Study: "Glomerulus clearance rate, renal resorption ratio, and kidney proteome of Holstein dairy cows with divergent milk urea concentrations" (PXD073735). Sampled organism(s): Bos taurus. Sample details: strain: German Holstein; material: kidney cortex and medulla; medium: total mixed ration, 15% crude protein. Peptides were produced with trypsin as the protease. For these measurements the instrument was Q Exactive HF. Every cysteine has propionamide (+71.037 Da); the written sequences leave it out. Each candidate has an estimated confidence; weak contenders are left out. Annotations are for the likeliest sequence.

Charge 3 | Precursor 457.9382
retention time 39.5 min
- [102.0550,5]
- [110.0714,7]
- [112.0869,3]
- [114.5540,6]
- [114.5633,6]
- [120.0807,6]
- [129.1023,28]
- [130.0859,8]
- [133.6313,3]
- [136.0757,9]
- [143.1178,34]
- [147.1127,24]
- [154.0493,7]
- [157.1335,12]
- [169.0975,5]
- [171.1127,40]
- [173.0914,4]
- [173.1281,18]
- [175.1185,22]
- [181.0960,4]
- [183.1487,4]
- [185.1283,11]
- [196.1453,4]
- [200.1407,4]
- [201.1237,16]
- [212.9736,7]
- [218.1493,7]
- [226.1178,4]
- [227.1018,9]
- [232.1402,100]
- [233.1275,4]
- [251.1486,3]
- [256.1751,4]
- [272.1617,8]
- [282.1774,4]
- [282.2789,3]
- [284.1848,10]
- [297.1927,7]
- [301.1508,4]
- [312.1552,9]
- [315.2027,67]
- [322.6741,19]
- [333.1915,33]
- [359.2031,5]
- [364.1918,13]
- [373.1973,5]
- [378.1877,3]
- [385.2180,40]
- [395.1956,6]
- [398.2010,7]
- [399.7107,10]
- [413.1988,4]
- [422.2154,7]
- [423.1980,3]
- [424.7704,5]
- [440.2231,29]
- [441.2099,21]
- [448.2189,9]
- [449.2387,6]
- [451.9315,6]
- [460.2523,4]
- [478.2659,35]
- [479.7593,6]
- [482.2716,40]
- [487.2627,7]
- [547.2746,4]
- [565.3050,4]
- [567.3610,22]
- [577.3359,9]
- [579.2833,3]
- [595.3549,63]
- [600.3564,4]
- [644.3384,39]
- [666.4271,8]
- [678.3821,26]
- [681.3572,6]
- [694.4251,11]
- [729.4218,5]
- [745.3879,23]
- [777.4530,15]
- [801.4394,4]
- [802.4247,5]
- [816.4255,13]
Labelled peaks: y(3) at 315.2027, b(5) at 595.3549, b(4) at 482.2716, b(3) at 385.2180, y(4) at 478.2659, y(1)-H2O at 129.1023, y(6) at 678.3821, y(1) at 147.1127, a(5) at 567.3610, y(2)-NH3 at 201.1237, y(7) at 777.4530, b(6) at 694.4251, y(5) at 577.3359, Imm-Y at 136.0757, a(6) at 666.4271, y(1)-NH3 at 130.0859, y(2) at 218.1493, y(3)-H2O at 297.1927, b(2)-NH3++ at 120.0807, precursor-H2O+++ at 451.9315, Imm-E at 102.0550, b(2) at 256.1751, y(4)-H2O at 460.2523, b(4)-NH3++ at 233.1275, y(2)-H2O at 200.1407, Imm-R-NH3 at 112.0869
Candidate: RVEPIVTVYPAK
P(correct): 0.99
PTMs: none; Error: +0.4 ppm; Backbone bonds with an ion: 10 of 11; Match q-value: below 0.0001; Measured neutral mass: 1370.793 Da; Stretches of unproven order: R1-V2
Apparently also in the isolation window: VATPVDWK (2+), giving b(2) at 171.1127, b(3) at 272.1617, y(2) at 333.1915, y(3) at 448.2189, y(5) at 644.3384, y(6) at 745.3879, y(7) at 816.4255